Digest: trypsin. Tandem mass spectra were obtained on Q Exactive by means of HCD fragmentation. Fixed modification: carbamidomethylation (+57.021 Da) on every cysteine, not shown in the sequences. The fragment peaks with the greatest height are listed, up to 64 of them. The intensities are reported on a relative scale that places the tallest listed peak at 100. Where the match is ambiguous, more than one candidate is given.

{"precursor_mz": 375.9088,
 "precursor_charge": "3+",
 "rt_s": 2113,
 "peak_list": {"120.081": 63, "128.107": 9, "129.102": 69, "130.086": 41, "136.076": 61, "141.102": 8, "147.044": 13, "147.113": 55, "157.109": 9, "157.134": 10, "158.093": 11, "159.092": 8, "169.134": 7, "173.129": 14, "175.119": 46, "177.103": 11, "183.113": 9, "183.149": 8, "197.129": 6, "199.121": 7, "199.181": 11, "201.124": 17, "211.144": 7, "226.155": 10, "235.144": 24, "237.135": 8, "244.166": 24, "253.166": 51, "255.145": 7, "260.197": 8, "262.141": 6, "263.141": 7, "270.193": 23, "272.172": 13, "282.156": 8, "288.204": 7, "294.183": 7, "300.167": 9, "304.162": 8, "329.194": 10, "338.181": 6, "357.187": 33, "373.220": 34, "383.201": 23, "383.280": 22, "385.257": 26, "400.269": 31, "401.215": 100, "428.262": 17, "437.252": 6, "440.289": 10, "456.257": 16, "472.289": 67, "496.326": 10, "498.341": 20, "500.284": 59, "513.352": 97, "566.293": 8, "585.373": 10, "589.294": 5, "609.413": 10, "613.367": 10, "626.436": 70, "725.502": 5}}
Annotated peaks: 147.11 (y1), 244.17 (y2), 400.27 (y3), 513.35 (y4), 626.44 (y5), 725.50 (y6), 199.12 (b1), 300.17 (b2), 401.22 (b3), 500.28 (b4), 613.37 (b5), 129.10 (y1-H2O), 130.09 (y1-NH3), 226.16 (y2-H2O), 496.33 (y4-NH3), 609.41 (y5-NH3), 282.16 (b2-H2O), 383.20 (b3-H2O), 272.17 (a2), 373.22 (a3), 472.29 (a4), 585.37 (a5), 173.13 (internal TV-CO), 183.11 (internal TV-H2O), 201.12 (internal TV), 270.19 (internal IR)
Call: [Acetyl]-RTTVLIRPK (fairly confident, 85%)
Mass error: +1.4 ppm; Matched intensity: 58%; Order taken from the database: none